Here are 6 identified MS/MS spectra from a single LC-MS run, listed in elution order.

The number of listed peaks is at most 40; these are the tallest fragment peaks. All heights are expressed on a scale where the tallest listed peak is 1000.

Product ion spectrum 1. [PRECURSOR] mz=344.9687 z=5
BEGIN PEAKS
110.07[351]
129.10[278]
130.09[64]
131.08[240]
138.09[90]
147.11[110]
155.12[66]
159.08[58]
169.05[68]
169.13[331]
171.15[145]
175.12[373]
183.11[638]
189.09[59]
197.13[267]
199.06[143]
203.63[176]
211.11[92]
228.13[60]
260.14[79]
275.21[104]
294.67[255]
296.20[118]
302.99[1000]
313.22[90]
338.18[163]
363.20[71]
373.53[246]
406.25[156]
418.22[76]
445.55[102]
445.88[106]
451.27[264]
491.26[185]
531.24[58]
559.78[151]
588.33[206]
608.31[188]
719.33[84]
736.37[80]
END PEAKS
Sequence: EVSASEHGAQHHIYR - 99%
From protein: Transcriptional enhancer factor TEF-3 (TEAD4, Q15561); Neutral mass: 1719.807 Da
Peak annotations: immonium H at 110.07 | y1 at 175.12 | b2-H2O at 211.11 | y4(2+) at 294.67 | y2 at 338.18 | y5(2+) at 363.20 | y9(3+) at 373.53 | y11(3+) at 445.55 | y11(3+) 13C at 445.88 | y3 at 451.27 | y8(2+) at 491.26 | y9(2+) at 559.78 | y4 at 588.33

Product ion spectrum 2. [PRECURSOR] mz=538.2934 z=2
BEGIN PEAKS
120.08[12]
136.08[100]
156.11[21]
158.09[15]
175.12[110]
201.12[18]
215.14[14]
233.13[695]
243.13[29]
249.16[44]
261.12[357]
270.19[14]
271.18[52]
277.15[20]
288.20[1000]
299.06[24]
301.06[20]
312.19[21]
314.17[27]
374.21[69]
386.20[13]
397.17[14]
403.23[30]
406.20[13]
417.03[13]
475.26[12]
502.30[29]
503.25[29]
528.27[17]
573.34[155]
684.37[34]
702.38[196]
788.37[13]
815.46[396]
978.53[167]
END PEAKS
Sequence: PYLEAVDIR - 99%
From protein: Transcriptional enhancer factor TEF-3 (TEAD4, Q15561); Neutral mass: 1074.572 Da
Peak annotations: immonium Y at 136.08 | y1-NH3 at 158.09 | y1 at 175.12 | int. LE-CO at 215.14 | a2 at 233.13 | int. LE at 243.13 | int. YL-CO at 249.16 | b2 at 261.12 | y2-H2O at 270.19 | y2-NH3 at 271.18 | int. YL at 277.15 | y2 at 288.20 | int. LEA at 314.17 | b3 at 374.21 | y3-NH3 at 386.20 | y3 at 403.23 | int. YLE at 406.20 | a4 at 475.26 | y4 at 502.30 | b4 at 503.25 | y5 at 573.34 | y6-H2O at 684.37 | y6 at 702.38 | y7 at 815.46 | y8 at 978.53

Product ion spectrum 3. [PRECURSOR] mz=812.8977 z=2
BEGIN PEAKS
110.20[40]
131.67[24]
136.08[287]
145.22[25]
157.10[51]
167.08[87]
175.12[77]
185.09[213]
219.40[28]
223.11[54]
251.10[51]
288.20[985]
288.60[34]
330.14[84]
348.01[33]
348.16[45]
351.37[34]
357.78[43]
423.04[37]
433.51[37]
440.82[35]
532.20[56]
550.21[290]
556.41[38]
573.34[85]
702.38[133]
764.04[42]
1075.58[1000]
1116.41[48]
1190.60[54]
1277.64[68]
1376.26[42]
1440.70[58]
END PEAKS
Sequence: PSYSDPYLEAVDIR - 99%
From protein: Transcriptional enhancer factor TEF-3 (TEAD4, Q15561); Neutral mass: 1623.781 Da
Peak annotations: immonium Y at 136.08 | a2 at 157.10 | b2-H2O at 167.08 | y1 at 175.12 | b2 at 185.09 | int. SY-CO at 223.11 | int. SY at 251.10 | y2 at 288.20 | b3-H2O at 330.14 | b3 at 348.16 | b5-H2O at 532.20 | b5 at 550.21 | y5 at 573.34 | y6 at 702.38 | y9 at 1075.58 | y10 at 1190.60 | y11 at 1277.64 | y12 at 1440.70

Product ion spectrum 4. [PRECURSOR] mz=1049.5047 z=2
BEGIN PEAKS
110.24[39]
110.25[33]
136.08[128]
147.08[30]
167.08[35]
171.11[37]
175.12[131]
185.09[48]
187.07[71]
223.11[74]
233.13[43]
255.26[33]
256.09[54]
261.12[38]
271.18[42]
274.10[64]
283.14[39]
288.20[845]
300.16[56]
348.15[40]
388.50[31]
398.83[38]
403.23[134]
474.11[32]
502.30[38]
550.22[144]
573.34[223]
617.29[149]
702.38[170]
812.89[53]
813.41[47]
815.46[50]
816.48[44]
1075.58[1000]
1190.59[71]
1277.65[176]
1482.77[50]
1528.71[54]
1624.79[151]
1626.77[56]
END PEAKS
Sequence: IGQ[Deamidated]SSPSYSDPYLEAVDIR - 99%
From protein: Transcriptional enhancer factor TEF-3 (TEAD4, Q15561); Neutral mass: 2096.995 Da
Peak annotations: immonium Y at 136.08 | int. SP-H2O at 167.08 | b2 at 171.11 | y1 at 175.12 | int. SP at 185.09 | int. GQ[Deamidated] at 187.07 | int. PY-CO at 233.13 | int. GQ[Deamidated]S-H2O at 256.09 | int. PY at 261.12 | y2-NH3 at 271.18 | int. GQ[Deamidated]S at 274.10 | y2 at 288.20 | b3 at 300.16 | int. PSY at 348.15 | y3 at 403.23 | y4 at 502.30 | int. PSYSD at 550.22 | y5 at 573.34 | y6 at 702.38 | y14(2+) at 812.89 | y7 at 815.46 | y9 at 1075.58 | y10 at 1190.59 | y11 at 1277.65 | y14 at 1624.79

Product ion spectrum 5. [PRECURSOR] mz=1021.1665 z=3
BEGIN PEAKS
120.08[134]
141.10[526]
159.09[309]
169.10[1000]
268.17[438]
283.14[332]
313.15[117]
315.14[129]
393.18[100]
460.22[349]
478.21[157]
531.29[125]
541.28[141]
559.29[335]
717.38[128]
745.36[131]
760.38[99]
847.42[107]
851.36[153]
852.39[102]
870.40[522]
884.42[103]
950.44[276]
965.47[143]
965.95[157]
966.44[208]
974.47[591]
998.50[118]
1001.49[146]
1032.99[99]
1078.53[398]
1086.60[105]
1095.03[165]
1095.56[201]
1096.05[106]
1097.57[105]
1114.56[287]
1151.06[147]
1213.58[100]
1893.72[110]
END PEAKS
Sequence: PAVSGFWQGALPGQAGTSHDVKPFSQQTY - 90%
From protein: Transcriptional enhancer factor TEF-3 (TEAD4, Q15561); Neutral mass: 3060.478 Da
Peak annotations: immonium F at 120.08 | a2 at 141.10 | immonium W at 159.09 | b2 at 169.10 | b3 at 268.17 | int. PGQ at 283.14 | int. WQ at 315.14 | y3-H2O at 393.18 | int. PFSQ at 460.22 | int. SGFW at 478.21 | a6 at 531.29 | b6-H2O at 541.28 | b6 at 559.29 | b7 at 745.36 | y7-H2O at 852.39 | y7 at 870.40 | y18-H2O(2+) at 965.47 | y18-NH3(2+) at 965.95 | y18(2+) at 974.47 | y8 at 998.50 | b10 at 1001.49 | y21(2+) at 1095.03 | y9 at 1097.57 | b11 at 1114.56

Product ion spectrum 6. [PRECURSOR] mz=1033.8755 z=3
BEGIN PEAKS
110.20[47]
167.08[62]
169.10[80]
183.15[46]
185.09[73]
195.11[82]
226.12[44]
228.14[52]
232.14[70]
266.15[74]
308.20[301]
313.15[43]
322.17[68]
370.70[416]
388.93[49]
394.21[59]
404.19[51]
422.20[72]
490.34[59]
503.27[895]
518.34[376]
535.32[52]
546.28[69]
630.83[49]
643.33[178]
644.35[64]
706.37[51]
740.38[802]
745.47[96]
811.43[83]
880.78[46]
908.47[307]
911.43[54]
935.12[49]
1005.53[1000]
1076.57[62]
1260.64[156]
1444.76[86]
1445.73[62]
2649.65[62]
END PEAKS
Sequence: VQPPLPLPGFESPAGPAPSPSAPPAPPWQGR - 90%
From protein: Transcriptional enhancer factor TEF-3 (TEAD4, Q15561); Neutral mass: 3098.605 Da
Peak annotations: int. SP-H2O at 167.08 | int. PA at 169.10 | int. SP at 185.09 | int. PP at 195.11 | int. QP at 226.12 | b2 at 228.14 | y2 at 232.14 | int. PAP at 266.15 | int. PPL at 308.20 | y5(2+) at 322.17 | y6(2+) at 370.70 | int. PAGPA at 394.21 | y9(2+) at 503.27 | int. PPLPL at 518.34 | b5 at 535.32 | y4 at 546.28 | y12(2+) at 630.83 | y5 at 643.33 | y6 at 740.38 | b7 at 745.47 | y7 at 811.43 | y8 at 908.47 | y9 at 1005.53 | y10 at 1076.57 | y12 at 1260.64 | y14 at 1444.76

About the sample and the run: Sample: Homo sapiens. Fragmented using HCD.